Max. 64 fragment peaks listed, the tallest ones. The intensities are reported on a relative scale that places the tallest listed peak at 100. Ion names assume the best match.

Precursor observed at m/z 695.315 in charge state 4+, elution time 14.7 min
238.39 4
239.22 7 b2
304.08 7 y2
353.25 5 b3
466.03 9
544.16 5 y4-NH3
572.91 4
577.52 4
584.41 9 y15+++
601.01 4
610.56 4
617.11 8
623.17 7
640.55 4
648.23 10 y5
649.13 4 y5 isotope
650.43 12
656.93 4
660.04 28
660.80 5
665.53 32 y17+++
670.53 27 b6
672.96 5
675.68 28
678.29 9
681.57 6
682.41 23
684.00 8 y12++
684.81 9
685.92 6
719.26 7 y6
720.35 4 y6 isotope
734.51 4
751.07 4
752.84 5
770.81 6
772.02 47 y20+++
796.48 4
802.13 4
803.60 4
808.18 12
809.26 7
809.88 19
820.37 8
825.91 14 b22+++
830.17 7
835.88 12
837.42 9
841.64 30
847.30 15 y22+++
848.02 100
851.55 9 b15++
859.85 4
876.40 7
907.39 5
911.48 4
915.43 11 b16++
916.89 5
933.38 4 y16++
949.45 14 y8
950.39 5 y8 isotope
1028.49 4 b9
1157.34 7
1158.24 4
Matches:
- THNIGFDKDSC[Carbamidomethyl]HSTTKTEASQEER [99%]
Modifications: carbamidomethylation on C11
Chemical formula: C112H176N36O45S
Explained intensity: 35%
Bonds covered: 13 of 23
From protein: Nucleolar protein 8 (NOL8, Q76FK4)
Location: 688-711
Taxon: Homo sapiens

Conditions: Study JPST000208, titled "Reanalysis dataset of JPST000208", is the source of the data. The sample material stems from Homo sapiens. Recorded for this sample: material: cultured cells; health: colorectal cancer; mixed cell lines: SW480 (non-metastatic) and SW620 (metastatic). Digestion of the proteins employed trypsin. MS instrument: LTQ Orbitrap Velos. Fragment masses are of low resolution, good to about 0.5 m/z.